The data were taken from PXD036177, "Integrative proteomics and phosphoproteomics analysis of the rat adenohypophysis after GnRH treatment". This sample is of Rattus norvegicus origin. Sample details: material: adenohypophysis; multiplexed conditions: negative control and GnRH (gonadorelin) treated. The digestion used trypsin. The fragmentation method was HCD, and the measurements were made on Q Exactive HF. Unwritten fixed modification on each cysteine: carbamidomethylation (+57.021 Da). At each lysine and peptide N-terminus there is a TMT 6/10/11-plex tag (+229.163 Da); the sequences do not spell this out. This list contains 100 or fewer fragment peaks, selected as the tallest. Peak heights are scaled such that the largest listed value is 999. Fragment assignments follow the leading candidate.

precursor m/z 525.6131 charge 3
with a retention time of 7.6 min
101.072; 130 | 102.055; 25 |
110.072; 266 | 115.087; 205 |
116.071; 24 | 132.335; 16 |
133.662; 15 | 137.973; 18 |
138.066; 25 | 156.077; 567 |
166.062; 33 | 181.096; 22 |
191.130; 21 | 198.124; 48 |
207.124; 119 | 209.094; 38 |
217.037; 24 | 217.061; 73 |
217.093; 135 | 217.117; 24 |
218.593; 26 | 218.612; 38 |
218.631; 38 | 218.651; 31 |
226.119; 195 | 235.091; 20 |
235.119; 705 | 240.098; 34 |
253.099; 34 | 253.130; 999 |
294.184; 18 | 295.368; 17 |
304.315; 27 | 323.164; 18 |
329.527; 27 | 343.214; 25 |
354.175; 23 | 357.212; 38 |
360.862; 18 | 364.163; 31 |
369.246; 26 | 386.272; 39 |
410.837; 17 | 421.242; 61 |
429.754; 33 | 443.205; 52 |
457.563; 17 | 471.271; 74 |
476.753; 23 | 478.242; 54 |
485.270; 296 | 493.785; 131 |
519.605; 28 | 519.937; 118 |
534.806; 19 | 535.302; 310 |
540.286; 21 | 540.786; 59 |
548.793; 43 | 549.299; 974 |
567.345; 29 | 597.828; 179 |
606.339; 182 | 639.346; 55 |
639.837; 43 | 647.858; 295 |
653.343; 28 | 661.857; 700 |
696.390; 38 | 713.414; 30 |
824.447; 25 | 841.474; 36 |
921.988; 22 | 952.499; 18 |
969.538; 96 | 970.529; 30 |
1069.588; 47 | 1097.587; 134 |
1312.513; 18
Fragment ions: y1 = 156.077 | y2 = 253.130 | y4 = 478.242 | b1 = 386.272 | b4 = 713.414 | b4²⁺ = 357.212 | b5 = 841.474 | b5²⁺ = 421.242 | b6 = 969.538 | b6²⁺ = 485.270 | b7 = 1097.587 | b7²⁺ = 549.299 | b8²⁺ = 597.828 | b9²⁺ = 661.857 | y1-H2O = 138.066 | y2-H2O = 235.119 | y3-NH3 = 364.163 | b3-NH3 = 567.345 | b4-NH3 = 696.390 | b5-NH3 = 824.447 | b6-NH3 = 952.499 | b6-NH3²⁺ = 476.753 | b7-NH3²⁺ = 540.786 | b9-NH3²⁺ = 653.343 | parent-H2O³⁺ = 519.605 | parent-NH3³⁺ = 519.937 | QP-CO internal = 198.124 | QP internal = 226.119 | QQP internal = 354.175 | immonium Q = 101.072 | immonium E = 102.055 | immonium H = 110.072
Possible sequences:
- RPTEQQQPQPH (very high)
Calculated mass: 1573.8164 Da
Mass error: +0.7 ppm
Matched intensity: 70%
Cleavages seen: 8 of 10
Protein match: LIM and SH3 domain protein 1 (Lasp1, Q99MZ8)
Neutral mass: 1573.817 Da